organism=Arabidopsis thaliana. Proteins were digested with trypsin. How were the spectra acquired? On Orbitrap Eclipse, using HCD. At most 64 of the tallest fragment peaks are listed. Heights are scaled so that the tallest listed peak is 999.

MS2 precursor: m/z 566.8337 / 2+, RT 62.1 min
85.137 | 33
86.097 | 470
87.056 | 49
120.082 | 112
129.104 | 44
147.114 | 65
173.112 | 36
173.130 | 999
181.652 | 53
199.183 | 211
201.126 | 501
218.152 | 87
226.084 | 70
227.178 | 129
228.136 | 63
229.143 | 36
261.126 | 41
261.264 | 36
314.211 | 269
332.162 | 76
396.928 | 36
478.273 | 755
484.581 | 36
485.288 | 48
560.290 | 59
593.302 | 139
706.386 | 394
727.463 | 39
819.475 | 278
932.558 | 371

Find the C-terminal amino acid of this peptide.
Lysine (K).

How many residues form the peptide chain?
Residues: 10.

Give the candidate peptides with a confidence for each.
SILLLDPYAK (99%)

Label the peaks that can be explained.
  147.114 y1
  218.152 y2
  478.273 y4
  593.302 y5
  706.386 y6
  819.475 y7
  932.558 y8
  201.126 b2
  314.211 b3
  129.104 y1-18
  173.130 a2
  199.183 internal IL-28
  227.178 internal IL
  261.126 internal PY
  332.162 internal PYA
  86.097 imm(L/I)